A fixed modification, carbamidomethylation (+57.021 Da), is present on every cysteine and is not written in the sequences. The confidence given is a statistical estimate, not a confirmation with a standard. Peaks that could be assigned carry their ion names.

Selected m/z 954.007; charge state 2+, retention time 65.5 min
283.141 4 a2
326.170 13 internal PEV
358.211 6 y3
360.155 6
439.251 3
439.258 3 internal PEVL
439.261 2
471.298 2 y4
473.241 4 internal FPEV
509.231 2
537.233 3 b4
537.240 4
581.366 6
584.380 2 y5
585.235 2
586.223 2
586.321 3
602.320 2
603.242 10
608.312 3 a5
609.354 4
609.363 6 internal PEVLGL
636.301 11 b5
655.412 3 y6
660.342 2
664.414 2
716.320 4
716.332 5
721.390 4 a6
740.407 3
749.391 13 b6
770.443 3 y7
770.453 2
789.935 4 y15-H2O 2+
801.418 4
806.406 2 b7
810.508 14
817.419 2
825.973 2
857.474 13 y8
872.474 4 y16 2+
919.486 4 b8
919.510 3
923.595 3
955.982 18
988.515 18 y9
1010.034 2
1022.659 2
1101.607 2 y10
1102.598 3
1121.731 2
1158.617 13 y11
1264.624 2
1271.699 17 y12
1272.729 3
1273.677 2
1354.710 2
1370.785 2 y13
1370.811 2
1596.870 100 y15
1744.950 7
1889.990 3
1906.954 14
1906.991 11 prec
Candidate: YFPEVLGLMSDAIINPK
Probability: 99%
Alternative assignments: none close
Calculated mass: 1905.9910 Da | Stretches of unproven order: P3-E4, N15-K17

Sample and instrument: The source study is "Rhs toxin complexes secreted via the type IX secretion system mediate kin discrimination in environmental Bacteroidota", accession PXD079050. Source species: Chryseobacterium nematophagum. The sample: material: culture supernatant (secreted proteins); time: overnight culture; extract: TCA precipitation. enzyme=trypsin. Instrument used: timsTOF HT.